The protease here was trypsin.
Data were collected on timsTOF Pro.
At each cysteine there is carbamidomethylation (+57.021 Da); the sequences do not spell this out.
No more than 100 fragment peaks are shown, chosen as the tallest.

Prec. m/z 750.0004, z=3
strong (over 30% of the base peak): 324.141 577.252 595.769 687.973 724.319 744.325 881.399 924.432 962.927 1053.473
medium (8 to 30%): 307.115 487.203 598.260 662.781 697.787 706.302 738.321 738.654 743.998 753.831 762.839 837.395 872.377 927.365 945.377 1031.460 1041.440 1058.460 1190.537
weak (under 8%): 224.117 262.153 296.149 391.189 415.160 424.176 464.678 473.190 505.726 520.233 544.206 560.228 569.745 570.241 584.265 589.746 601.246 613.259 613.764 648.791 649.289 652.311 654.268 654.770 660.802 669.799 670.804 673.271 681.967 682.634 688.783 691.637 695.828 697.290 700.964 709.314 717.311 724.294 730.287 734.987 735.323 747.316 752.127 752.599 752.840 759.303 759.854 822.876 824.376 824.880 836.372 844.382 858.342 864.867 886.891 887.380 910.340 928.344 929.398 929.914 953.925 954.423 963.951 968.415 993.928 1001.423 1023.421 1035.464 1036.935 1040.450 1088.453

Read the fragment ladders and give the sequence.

The precursor, m/z 750.0004 with charge state 3+, has neutral mass 2246.979 Da.

y-ion ladder, read starting at the C-terminus, from H2O plus a proton (19.018):
y 391.189: +372.171 = a mass that would fit W + W
y 520.233: +129.044 = E
y 577.252: +57.019 = G
y 724.319: +147.067 = F
y 837.395: +113.076 = L/I
y 924.432: +87.037 = S
y 1053.473: +129.041 = E
y 1190.537: +137.064 = H
Last y ion to whole peptide (MH+): 1057.45 = an open gap

The b series is read from the N-terminus and starts from a proton (1.007):
b2 324.141: +323.134 = a gap consistent with H + W
b3 487.203: +163.062 = Y
b4 601.246: +114.043 = N
b5 730.287: +129.041 = E
b6 858.342: +128.055 = Q
b7 945.377: +87.035 = S
b8 1058.460: +113.083 = L/I

Partial sequence: <gap 323.134>YNEQSLHESLFGE<gap 372.171>. Any L could be I.

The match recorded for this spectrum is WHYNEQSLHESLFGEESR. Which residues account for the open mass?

323.134: WH, 323.138 by calculation
372.171: ESR, 372.176 by calculation
The whole peptide comes to 2246.998 Da, against 2246.979 measured.

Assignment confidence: 0.99
Marked peaks: y16^2 = 962.927; precursor-NH3^3 = 744.325; y17^3 = 687.973; b2 = 324.141; y8 = 924.432; y6 = 724.319; y9 = 1053.473; y10^2 = 595.769; y5 = 577.252; y15^2 = 881.399; b10^2 = 662.781; y7 = 837.395; b9^2 = 598.260; b11^2 = 706.302; b3 = 487.203; b12-H2O^2 = 753.831; y10 = 1190.537; precursor-H2O^3 = 743.998; y17^2 = 1031.460; b12^2 = 762.839; b8 = 1058.460; b7 = 945.377; b8-NH3 = 1041.440; b11-NH3^2 = 697.787; b7-H2O = 927.365; b13^2 = 836.372; y14^2 M+1 = 824.880; y11^2 = 652.311; a2 = 296.149; y13^2 = 759.854; b10-NH3^2 M+1 = 654.770; y16-NH3^2 = 954.423; y12^2 = 695.828; b16^2 = 993.928; b10-NH3^2 = 654.268; b4 = 601.246; y3 = 391.189; y14^2 = 824.376; b6 = 858.342; y4 = 520.233; b11-H2O^2 = 697.290; b5 = 730.287; b9-NH3^2 = 589.746; b7-NH3 = 928.344; b8-H2O = 1040.450; y16-H2O^2 = 953.925; b15^2 = 929.398; y9-H2O = 1035.464; int. HYNE = 544.206; y5-NH3 = 560.228; b7-NH3^2 = 464.678; b7^2 = 473.190